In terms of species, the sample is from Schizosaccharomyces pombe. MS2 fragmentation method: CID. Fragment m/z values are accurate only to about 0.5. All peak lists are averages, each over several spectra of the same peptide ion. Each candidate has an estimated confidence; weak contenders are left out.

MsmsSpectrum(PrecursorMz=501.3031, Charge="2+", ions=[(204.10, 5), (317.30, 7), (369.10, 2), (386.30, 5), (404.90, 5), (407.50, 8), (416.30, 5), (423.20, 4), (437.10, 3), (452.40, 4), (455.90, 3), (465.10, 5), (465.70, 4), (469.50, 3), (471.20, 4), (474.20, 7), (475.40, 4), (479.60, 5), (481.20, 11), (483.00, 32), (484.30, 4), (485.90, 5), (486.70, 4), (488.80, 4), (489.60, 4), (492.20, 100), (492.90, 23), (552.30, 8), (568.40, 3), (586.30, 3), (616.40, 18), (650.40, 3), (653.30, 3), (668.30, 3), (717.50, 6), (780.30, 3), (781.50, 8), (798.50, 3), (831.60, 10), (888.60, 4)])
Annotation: y2 204.10, y3 317.30, b4 386.30, y8-H2O²⁺ 407.50, y4 416.30, b5-H2O 481.20, prec-H2O²⁺ 492.20, b6-H2O 568.40, b6 586.30, y6 616.40, y7 717.50, b8-NH3 781.50, b8 798.50, y8 831.60, y9 888.60
Proposed peptide: LGNTISVIGK (prob. 99%)
Modified residues: none | Share of listed intensity explained: 57% | Bond coverage: 7 of 9 | Taxon: Schizosaccharomyces pombe | Residues whose order the peaks leave open: I5-S6, G9-K10